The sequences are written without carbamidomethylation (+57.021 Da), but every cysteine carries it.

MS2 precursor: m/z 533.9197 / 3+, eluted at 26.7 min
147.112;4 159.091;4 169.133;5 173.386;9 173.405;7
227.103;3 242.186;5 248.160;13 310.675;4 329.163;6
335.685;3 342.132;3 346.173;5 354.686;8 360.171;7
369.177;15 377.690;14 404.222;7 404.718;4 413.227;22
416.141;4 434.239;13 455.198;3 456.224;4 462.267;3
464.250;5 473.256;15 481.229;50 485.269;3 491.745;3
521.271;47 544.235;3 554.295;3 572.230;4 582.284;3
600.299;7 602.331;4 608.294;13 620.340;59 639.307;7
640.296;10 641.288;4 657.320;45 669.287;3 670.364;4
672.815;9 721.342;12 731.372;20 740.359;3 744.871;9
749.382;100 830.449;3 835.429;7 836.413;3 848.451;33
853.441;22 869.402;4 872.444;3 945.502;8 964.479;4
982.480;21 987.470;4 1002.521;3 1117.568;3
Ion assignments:
335.685,y6^2
462.267,y4
481.229,y13^3
608.294,y11^2
670.364,y6
672.815,y12^2
721.342,y13^2
872.444,y8
987.470,y9
Proposed peptide: SAPEDIDAMHASLSR 90%
Formula: C65H106N20O25S; Precursor error: +0.9 ppm; Explained intensity: 14%; Protein match: Cytochrome bc1 complex Rieske iron-sulfur subunit (aioB, A0A0D8FXA0); Observed mass: 1598.737 Da; Order not fixed by the main ion series: S1-A2, D5-I6, A8-M9, H10-A11, S12-R15
Another precursor seems to contribute: LKDQDGPVEVSWTK/3 at m/z 534.61, with y1 147.112, b2 242.186, y2 248.160, y3 434.239, b4 485.269, y4 521.271, b5 600.299, y5 620.340, b6 657.320, y6 749.382, y7 848.451, b8 853.441, y8 945.502, b9 982.480, y9 1002.521

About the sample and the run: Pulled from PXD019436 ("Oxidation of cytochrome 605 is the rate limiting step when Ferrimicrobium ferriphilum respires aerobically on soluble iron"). The specimen is from Ferrimicrobium acidiphilum DSM 19497. Experimental condition: run type: fraction series; strain: DSM 19497; material: cells; fraction: basic reverse phase fraction 06. Protease: trypsin. Spectra were acquired by HCD fragmentation; the instrument was Orbitrap Fusion.